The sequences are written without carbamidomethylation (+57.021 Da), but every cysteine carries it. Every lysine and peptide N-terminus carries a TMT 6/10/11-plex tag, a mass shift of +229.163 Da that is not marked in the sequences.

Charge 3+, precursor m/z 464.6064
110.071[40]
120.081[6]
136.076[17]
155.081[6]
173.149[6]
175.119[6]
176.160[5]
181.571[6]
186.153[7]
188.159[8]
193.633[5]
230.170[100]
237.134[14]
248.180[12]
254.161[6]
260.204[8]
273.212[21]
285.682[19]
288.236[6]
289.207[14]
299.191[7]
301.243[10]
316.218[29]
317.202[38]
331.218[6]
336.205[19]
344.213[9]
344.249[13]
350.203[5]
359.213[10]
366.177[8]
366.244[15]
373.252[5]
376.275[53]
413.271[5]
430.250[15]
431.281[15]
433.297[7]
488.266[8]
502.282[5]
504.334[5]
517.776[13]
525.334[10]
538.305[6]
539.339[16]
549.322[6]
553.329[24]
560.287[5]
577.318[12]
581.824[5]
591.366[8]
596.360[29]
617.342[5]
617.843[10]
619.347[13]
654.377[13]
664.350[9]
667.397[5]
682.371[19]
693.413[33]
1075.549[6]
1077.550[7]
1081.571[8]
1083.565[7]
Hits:
#1 SPREPGYK: secure
Explained intensity: 43%
Cleavages seen: 6 of 7
Protein's organism: Mus musculus
Stretches of unproven order: P2-R3
Identified fragments:
immonium Y: 136.08
intact tag: 230.17
b3++: 285.68
a1: 289.21
b1: 317.20
b4++: 350.20
y1: 376.28
y7++: 538.31
y2: 539.34
b3-NH3: 553.33
y3: 596.36
b4-NH3: 682.37
y4: 693.41

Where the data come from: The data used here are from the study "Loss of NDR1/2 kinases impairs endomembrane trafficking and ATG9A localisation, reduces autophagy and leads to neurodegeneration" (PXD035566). The biological source of the sample is Mus musculus. Sample details: strain: C57BL/6J background; material: hippocampus; time: postnatal day 20; extract: total proteome (phospho-enrichment flow-through), high-pH reversed-phase fraction; tmt mix: 5 control and 5 Ndr1/2 double knockout hippocampi; fraction: high-pH fraction 4. The peptides come from proteins digested with trypsin. Instrument = Orbitrap Eclipse; fragmentation = HCD.